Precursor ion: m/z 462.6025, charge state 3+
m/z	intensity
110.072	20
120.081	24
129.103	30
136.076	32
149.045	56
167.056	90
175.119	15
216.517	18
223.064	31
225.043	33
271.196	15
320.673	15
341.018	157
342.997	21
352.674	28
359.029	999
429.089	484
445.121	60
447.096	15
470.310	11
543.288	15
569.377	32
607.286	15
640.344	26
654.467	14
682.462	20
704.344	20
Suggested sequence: VTRLVLPGM(+15.99)VER (good, 90%)
Mods: oxidation on M9
Precursor mass error: -0.3 ppm
Protein match: Very-long-chain 3-oxoacyl-CoA reductase (Hsd17b12, O70503)
Location: 168-179
Taxon: Mus musculus
Order not fixed by the main ion series: V1-L4, G8-E11
Ions assigned:
569.377	b5+
352.674	y6++
640.344	y6-CH4SO+
682.462	b6+
704.344	y6+
175.119	y1+
543.288	y5-CH4SO+
607.286	y5+
320.673	y6-CH4SO++
654.467	a6+
470.310	b4+

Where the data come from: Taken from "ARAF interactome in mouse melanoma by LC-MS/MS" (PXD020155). This one is from Mus musculus. The sample: strain: NRAS-mutated mouse melanoma cells; material: cultured melanoma cells; medium: HAM F-12 with 10% fetal bovine serum; extract: anti-ARAF immunoprecipitation, on-bead tryptic digest. Proteins were proteolysed with trypsin. Fragmentation was carried out by HCD, with Q Exactive HF-X as the instrument.